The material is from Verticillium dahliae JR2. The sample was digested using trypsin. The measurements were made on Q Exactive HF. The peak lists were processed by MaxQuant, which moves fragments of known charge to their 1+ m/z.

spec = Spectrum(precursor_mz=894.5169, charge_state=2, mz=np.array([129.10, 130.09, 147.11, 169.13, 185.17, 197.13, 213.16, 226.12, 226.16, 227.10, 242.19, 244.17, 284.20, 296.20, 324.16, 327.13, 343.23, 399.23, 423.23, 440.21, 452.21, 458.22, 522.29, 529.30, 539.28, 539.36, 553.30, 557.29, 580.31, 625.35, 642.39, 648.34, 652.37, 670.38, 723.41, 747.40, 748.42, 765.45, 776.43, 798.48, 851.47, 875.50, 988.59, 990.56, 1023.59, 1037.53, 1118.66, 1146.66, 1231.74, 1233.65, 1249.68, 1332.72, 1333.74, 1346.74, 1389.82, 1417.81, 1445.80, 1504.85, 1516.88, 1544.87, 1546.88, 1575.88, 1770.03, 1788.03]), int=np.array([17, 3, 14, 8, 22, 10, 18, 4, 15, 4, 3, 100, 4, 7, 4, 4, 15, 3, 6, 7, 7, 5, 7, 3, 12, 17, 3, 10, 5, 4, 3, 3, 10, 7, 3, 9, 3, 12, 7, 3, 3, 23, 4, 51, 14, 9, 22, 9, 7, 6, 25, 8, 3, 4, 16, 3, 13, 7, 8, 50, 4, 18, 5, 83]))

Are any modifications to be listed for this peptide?
No.

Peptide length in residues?
Residues: 17.

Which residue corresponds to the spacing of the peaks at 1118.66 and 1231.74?
Gap: 113.08 | Match: leucine or isoleucine (L/I) | Residue mass: 113.08

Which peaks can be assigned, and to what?
y1 (147.11), y2 (244.17), y3 (343.23), y5 (539.36), y7 (765.45), y9 (990.56), y10 (1118.66), y11 (1231.74), y13 (1389.82), y14 (1504.85), y15 (1575.88), b2 (213.16), b3 (284.20), b4 (399.23), b6 (557.29), b7 (670.38), b8 (798.48), b10 (1023.59), b12 (1249.68), b12(2+) (625.35), b13 (1346.74), b14 (1445.80), b14(2+) (723.41), b15 (1544.87), y1-H2O (129.10), y1-NH3 (130.09), y2-H2O (226.16), y7-NH3 (748.42), y8-H2O (875.50), b6-H2O (539.28), b7-H2O (652.37), a2 (185.17), a7 (642.39), a14 (1417.81), a15 (1516.88), p (1788.03), PV-CO internal (169.13), PV internal (197.13), PQ internal (226.12), PE internal (227.10), IK internal (242.19), PVV internal (296.20), PEP internal (324.16), PEPV internal (423.23), PQPE internal (452.21), PEPVV internal (522.29), PQPEPV internal (648.34)

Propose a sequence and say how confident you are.
LVADGTIKPQPEPVVPK
Reliability: 99%
Competing matches: nothing close